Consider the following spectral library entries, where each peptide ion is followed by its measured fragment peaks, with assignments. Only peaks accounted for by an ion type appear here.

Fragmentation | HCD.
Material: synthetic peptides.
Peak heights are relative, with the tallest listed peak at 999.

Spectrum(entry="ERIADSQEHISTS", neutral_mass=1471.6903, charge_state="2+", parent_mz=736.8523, peaks=[(590.291, 999, "b10^2"), (533.749, 840, "b9^2"), (727.848, 714, "prec-H2O^2"), (633.808, 567, "b11^2"), (684.331, 272, "b12^2"), (675.326, 242, "b12-H2O^2"), (585.299, 178, "b5"), (929.432, 152, "b8"), (1066.491, 132, "b9"), (624.802, 113, "b11-H2O^2"), (888.407, 112, "y8"), (672.332, 95, "b6"), (544.273, 92, "y5"), (800.390, 45, "b7"), (524.745, 44, "b9-H2O^2"), (1179.574, 41, "b10"), (110.071, 36, "immonium H"), (407.213, 34, "y4"), (207.097, 33, "y2"), (294.129, 30, "y3"), (581.787, 27, "b10-H2O^2 isotope"), (189.087, 27, "y2-H2O"), (673.314, 24, "y6"), (286.150, 22, "b2"), (581.285, 21, "b10-H2O^2"), (1003.440, 18, "y9"), (251.150, 17, "int HI"), (1187.551, 17, "y11"), (470.271, 14, "b4"), (258.108, 14, "int QE"), (276.118, 13, "y3-H2O"), (567.289, 12, "b5-H2O")])
Chance of being right: 99%

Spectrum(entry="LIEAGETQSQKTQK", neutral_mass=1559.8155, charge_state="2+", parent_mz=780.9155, peaks=[(199.180, 999, "a2"), (227.175, 615, "b2"), (667.830, 591, "y12^2"), (1334.656, 572, "y12"), (1134.574, 535, "y10"), (1205.612, 440, "y11"), (948.510, 384, "y8"), (603.309, 340, "y11^2"), (356.218, 318, "b3"), (658.826, 303, "y12-H2O^2"), (719.407, 249, "y6"), (376.219, 213, "y3"), (772.409, 174, "prec-NH3^2"), (847.468, 150, "y7"), (504.314, 149, "y4"), (567.788, 142, "y10^2"), (724.372, 140, "y13^2"), (1077.552, 135, "y9"), (771.909, 125, "prec-H2O^2"), (1316.655, 107, "y12-H2O"), (147.113, 99, "y1"), (243.133, 89, "int IE"), (632.378, 76, "y5"), (830.435, 73, "y7-NH3"), (129.102, 70, "y1-H2O"), (427.253, 69, "b4"), (275.171, 69, "y2"), (230.114, 64, "int TQ"), (187.071, 63, "int GE"), (314.169, 60, "int IEA"), (1116.554, 58, "y10-H2O"), (258.145, 58, "y2-NH3"), (1286.668, 56, "b12"), (257.161, 53, "y2-H2O"), (594.306, 50, "y11-H2O^2"), (258.108, 47, "int EAG"), (594.800, 43, "y11-NH3^2"), (371.193, 43, "int IEAG"), (387.151, 43, "int EAGE"), (201.087, 40, "int EA"), (558.786, 40, "y10-H2O^2"), (842.422, 37, "b8"), (1187.594, 37, "y11-H2O"), (613.316, 36, "b6"), (130.086, 35, "y1-NH3"), (715.365, 31, "y13-H2O^2"), (829.449, 28, "y7-H2O")])
Chance of being right: 99%

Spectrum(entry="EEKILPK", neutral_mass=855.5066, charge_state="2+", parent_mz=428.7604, peaks=[(419.755, 999, "prec-H2O^2"), (244.165, 354, "y2"), (595.345, 222, "b5-H2O"), (129.102, 215, "y1-H2O"), (482.261, 208, "b4-H2O"), (357.249, 130, "y3"), (147.113, 106, "y1"), (226.155, 88, "y2-H2O"), (598.429, 64, "y5"), (613.355, 52, "b5"), (369.177, 47, "b3-H2O"), (470.334, 43, "y4"), (692.396, 36, "b6-H2O"), (299.718, 34, "y5^2"), (500.271, 31, "b4"), (231.097, 29, "a2"), (364.239, 27, "y6^2"), (130.086, 24, "y1-NH3"), (710.409, 23, "b6"), (241.082, 21, "b2-H2O"), (355.272, 15, "int KIL"), (259.092, 15, "b2"), (387.186, 14, "b3"), (291.207, 12, "y5-NH3^2"), (585.359, 12, "a5")])
Chance of being right: 99%

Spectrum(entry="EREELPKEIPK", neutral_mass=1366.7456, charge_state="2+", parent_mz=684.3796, peaks=[(675.375, 999, "prec-H2O^2"), (244.165, 962, "y2"), (1124.594, 739, "b9"), (562.800, 189, "b9^2"), (619.858, 188, "y10^2"), (1011.510, 157, "b8"), (226.155, 140, "y2-H2O"), (657.321, 118, "b5"), (506.259, 91, "b8^2"), (357.250, 86, "y3"), (1096.600, 83, "a9"), (611.328, 72, "b10^2"), (882.467, 58, "b7"), (468.282, 53, "y4-H2O"), (711.435, 50, "y6"), (129.102, 49, "y1-H2O"), (544.233, 45, "b4"), (1106.581, 41, "b9-H2O"), (497.253, 39, "b8-H2O^2"), (147.113, 37, "y1"), (824.525, 32, "y7"), (486.292, 29, "y4"), (993.503, 23, "b8-H2O"), (1082.610, 20, "y9"), (553.796, 18, "b9-H2O^2")])
Chance of being right: 99%

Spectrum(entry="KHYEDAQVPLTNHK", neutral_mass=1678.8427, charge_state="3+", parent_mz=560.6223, peaks=[(709.400, 999, "y6"), (355.203, 591, "y6^2"), (436.699, 385, "b7^2"), (872.390, 342, "b7"), (486.233, 199, "b8^2"), (971.459, 197, "b8"), (428.186, 142, "b7-NH3^2"), (776.381, 74, "y13^2"), (499.262, 66, "y4"), (808.469, 60, "y7"), (477.720, 59, "b8-NH3^2"), (472.235, 58, "y12^3"), (612.348, 55, "y5"), (346.198, 54, "y6-H2O^2"), (692.378, 51, "y6-NH3"), (129.102, 48, "y1-H2O"), (691.392, 44, "y6-H2O"), (404.737, 36, "y7^2"), (563.296, 34, "int PLTNH"), (555.281, 34, "prec-NH3^3 isotope"), (427.692, 31, "b7-H2O^2"), (707.853, 30, "y12^2"), (855.368, 30, "b7-NH3"), (554.951, 28, "prec-NH3^3"), (517.924, 28, "y13^3"), (477.227, 24, "b8-H2O^2"), (266.162, 23, "b2"), (372.671, 18, "b6^2"), (943.465, 17, "a8"), (768.376, 15, "y13-NH3^2 isotope"), (200.103, 15, "int AQ"), (558.268, 14, "b4"), (284.171, 14, "y2"), (767.874, 14, "y13-NH3^2"), (854.379, 13, "b7-H2O"), (953.451, 13, "b8-H2O"), (726.317, 12, "b6-H2O"), (147.113, 12, "y1"), (534.759, 10, "b9^2")])
Chance of being right: 99%